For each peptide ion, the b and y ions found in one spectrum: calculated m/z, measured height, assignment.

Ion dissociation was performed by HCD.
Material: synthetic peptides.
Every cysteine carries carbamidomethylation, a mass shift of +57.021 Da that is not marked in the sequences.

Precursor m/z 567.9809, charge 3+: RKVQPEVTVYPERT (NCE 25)
- 251.635/10 = y4++
- 276.167/2 = y2
- 305.195/2 = b5++
- 333.166/18 = y5++
- 369.716/49 = b6++
- 382.701/3 = y6++
- 384.272/2 = b3
- 405.209/1 = y3
- 419.251/74 = b7++
- 433.224/6 = y7++
- 469.775/57 = b8++
- 482.759/3 = y8++
- 502.262/85 = y4
- 512.330/17 = b4
- 519.309/66 = b9++
- 595.806/10 = y10++
- 600.840/23 = b10++
- 665.325/100 = y5
- 738.426/12 = b6
- 764.394/37 = y6
- 837.494/15 = b7
- 865.441/52 = y7
- 938.542/9 = b8
- 964.510/17 = y8
- 1037.610/8 = b9
- 1093.552/1 = y9
- 1190.605/2 = y10
- 1200.674/2 = b10

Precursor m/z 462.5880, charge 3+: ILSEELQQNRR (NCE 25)
- 227.175/6 = b2
- 407.736/1 = y6++
- 472.257/2 = y7++
- 536.778/3 = y8++
- 580.294/100 = y9++
- 636.836/30 = y10++

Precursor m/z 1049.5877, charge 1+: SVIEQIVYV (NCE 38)
- 187.108/100 = b2
- 281.150/14 = y2
- 300.192/84 = b3
- 429.234/47 = b4
- 557.293/25 = b5
- 670.377/9 = b6

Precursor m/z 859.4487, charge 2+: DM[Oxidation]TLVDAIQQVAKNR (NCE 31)
- 175.119/12 = y1
- 263.070/40 = b2
- 289.162/20 = y2
- 364.117/53 = b3
- 417.257/18 = y3
- 477.201/32 = b4
- 488.294/37 = y4
- 514.304/8 = y9++
- 571.817/12 = y10++
- 576.270/12 = b5
- 587.362/18 = y5
- 621.352/13 = y11++
- 677.894/15 = y12++
- 691.297/5 = b6
- 715.421/25 = y6
- 728.418/23 = y13++
- 762.334/8 = b7
- 801.935/12 = y14++
- 843.480/53 = y7
- 875.418/5 = b8
- 956.564/33 = y8
- 1027.601/42 = y9
- 1142.628/100 = y10
- 1230.604/2 = b11
- 1241.696/63 = y11
- 1354.780/12 = y12
- 1455.828/12 = y13

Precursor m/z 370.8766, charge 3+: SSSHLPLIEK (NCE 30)
- 147.113/61 = y1
- 175.071/17 = b2
- 200.085/4 = b4++
- 256.627/5 = b5++
- 276.155/49 = y2
- 300.192/30 = y5++
- 305.153/2 = b6++
- 389.239/52 = y3
- 399.162/46 = b4
- 425.263/29 = y7++
- 468.779/10 = y8++
- 502.324/28 = y4
- 512.246/38 = b5
- 599.376/100 = y5
- 609.299/8 = b6
- 712.460/36 = y6
- 722.383/6 = b7
- 849.519/2 = y7

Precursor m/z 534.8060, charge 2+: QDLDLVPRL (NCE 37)
- 132.102/1 = y1
- 244.093/22 = b2
- 288.203/5 = y2
- 357.177/5 = b3
- 385.256/96 = y3
- 469.259/26 = b8++
- 472.204/3 = b4
- 484.324/84 = y4
- 597.408/100 = y5
- 712.435/88 = y6
- 825.519/41 = y7
- 940.546/19 = y8

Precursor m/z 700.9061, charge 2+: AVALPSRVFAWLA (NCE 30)
- 171.113/32 = b2
- 203.139/26 = y2
- 242.150/91 = b3
- 355.234/11 = b4
- 389.218/4 = y3
- 599.840/4 = b11++
- 656.382/5 = b12++
- 794.488/7 = b8
- 941.557/9 = b9
- 949.525/3 = y8
- 1012.594/58 = b10
- 1046.578/100 = y9
- 1159.662/3 = y10
- 1198.673/51 = b11
- 1230.699/15 = y11

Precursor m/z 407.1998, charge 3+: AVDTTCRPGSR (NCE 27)
- 171.113/6 = b2
- 175.119/1 = y1
- 366.682/2 = y6++
- 416.225/3 = y4
- 417.206/4 = y7++
- 467.730/23 = y8++
- 525.243/100 = y9++
- 574.777/8 = y10++

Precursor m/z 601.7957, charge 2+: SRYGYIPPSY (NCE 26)
- 182.081/7 = y1
- 269.113/1 = y2
- 366.166/7 = y3
- 370.690/1 = b6++
- 419.216/12 = b7++
- 463.219/86 = y4
- 464.225/11 = b4
- 467.743/3 = b8++
- 511.259/3 = b9++
- 627.289/5 = b5
- 740.373/100 = b6
- 837.425/3 = b7
- 1021.510/6 = b9